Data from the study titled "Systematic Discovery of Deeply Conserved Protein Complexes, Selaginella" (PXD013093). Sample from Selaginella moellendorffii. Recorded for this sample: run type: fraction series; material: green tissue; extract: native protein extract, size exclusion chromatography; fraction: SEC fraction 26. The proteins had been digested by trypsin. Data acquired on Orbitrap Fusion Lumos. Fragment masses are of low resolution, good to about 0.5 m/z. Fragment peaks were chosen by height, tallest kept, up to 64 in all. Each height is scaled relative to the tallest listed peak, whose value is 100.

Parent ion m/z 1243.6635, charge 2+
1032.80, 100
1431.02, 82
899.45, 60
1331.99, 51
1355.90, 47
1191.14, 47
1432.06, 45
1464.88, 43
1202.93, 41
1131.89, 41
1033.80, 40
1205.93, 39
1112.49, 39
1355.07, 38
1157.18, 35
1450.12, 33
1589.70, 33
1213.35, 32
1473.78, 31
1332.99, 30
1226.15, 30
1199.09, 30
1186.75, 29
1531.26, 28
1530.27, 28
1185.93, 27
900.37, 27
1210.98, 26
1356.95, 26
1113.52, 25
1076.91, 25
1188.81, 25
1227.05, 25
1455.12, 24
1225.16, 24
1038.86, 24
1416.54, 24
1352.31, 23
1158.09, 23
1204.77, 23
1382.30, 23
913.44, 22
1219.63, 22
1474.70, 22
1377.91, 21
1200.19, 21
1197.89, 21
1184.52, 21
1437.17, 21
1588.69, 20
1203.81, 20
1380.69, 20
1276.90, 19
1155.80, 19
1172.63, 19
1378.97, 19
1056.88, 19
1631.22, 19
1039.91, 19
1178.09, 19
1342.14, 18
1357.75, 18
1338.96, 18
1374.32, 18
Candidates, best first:
1) IEVLWNTTVVEAVGNESGSLAGLK (high)
Modifications: none
Calculated mass: 2485.3064 Da
Mass error: +2.4 ppm
Intensity explained: 35%
Bond coverage: 6 of 23
Order not shown by the fragments: I1-T7, T8-V9, G14-K24
Identified fragments:
m/z 1032.80: y11
m/z 1033.80: y11 13C
m/z 1038.86: b9-H2O
m/z 1039.91: b9-H2O 13C
m/z 1056.88: b9
m/z 1131.89: y12
m/z 1155.80: b10
m/z 1202.93: y13
m/z 1203.81: y13 13C
m/z 1331.99: y14
m/z 1332.99: y14 13C
m/z 1338.96: b12-NH3
m/z 1355.90: b12
m/z 1356.95: b12 13C
m/z 1431.02: y15
m/z 1432.06: y15 13C
m/z 1455.12: b13
m/z 1631.22: y17